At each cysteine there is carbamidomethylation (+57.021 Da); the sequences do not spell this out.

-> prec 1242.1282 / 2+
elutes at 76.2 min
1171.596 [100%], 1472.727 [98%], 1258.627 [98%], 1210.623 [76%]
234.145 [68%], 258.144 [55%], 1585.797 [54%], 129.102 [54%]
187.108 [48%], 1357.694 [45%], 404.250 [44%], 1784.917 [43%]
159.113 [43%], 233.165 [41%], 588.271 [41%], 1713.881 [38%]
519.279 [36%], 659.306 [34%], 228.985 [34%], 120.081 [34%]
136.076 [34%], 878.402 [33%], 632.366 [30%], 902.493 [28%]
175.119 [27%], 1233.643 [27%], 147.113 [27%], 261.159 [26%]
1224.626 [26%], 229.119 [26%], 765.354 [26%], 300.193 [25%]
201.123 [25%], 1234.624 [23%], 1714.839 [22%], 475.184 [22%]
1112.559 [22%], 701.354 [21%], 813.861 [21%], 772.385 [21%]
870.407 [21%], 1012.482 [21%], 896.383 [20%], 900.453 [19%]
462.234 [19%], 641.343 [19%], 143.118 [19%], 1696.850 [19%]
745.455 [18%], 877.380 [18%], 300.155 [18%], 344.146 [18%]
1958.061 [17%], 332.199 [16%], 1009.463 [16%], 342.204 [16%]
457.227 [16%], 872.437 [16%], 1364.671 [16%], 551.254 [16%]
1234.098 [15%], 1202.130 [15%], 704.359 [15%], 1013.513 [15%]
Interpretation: FIAESEAEMNKIM(ox)DIIIDAVSK
Probability: 65%
Runners-up: FIAESEAEM(ox)NKIMDIIIDAVSK (prob. 25%)
Localization is not certain.
Measured neutral mass: 2482.242 Da
Fragment ions for the leading candidate:
- 120.081: imm F
- 129.102: y1-H2O
- 147.113: y1
- 233.165: a2
- 234.145: y2
- 261.159: b2
- 332.199: b3
- 404.250: y4
- 519.279: y5
- 632.366: y6
- 659.306: b6-H2O
- 745.455: y7
- 877.380: b8

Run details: Sample conditions: organism: Metallosphaera javensis and Candidatus Micrarchaeota ARM-1; material: whole cells; treatment: co-culture with symbiont ARM-1. Protease used: trypsin. The spectra come from Orbitrap Exploris 480, and fragmentation was by HCD.